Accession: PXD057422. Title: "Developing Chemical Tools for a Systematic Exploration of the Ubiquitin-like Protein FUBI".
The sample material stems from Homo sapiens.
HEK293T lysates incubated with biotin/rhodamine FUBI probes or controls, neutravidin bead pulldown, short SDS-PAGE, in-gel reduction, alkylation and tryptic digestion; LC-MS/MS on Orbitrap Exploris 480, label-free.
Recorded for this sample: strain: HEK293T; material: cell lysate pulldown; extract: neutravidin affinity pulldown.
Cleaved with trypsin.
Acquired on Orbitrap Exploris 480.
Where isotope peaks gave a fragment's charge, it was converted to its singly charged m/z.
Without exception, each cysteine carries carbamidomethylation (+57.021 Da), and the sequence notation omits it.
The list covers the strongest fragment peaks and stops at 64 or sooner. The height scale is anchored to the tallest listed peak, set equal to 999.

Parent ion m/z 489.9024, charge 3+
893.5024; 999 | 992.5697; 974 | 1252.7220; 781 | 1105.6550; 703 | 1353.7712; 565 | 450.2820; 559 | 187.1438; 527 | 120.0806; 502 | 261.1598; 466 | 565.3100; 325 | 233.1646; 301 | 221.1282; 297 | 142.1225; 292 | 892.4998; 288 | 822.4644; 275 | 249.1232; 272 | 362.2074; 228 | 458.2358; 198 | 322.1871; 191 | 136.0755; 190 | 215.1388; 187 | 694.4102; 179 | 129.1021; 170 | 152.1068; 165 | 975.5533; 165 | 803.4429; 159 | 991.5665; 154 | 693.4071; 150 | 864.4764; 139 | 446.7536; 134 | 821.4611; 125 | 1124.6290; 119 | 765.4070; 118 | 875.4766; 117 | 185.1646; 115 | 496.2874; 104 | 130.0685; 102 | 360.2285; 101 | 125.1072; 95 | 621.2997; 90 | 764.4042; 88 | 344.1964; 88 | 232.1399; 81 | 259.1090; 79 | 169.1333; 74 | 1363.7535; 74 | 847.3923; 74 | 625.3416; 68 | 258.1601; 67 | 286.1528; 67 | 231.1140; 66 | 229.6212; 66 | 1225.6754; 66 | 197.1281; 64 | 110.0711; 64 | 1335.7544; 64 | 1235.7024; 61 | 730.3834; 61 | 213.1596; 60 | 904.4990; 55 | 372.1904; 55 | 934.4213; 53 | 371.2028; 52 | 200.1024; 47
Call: [Delta:H(2)C(2)]-MTFKSPEYPEGR
Posterior probability: 0.35
Peak annotations: y2+ +GR at 232.1399 | y4+ +PE at 458.2358 | y4++ at 229.6212 | y8+ at 934.4213 | b2+ +[Delta:H(2)C(2)]-MT at 259.1090 | b5+ +FKS at 621.2997 | b7+ +PE at 847.3923 | a1+ at 130.0685 | a2+ at 231.1140 | F immonium at 120.0806 | Y immonium at 136.0755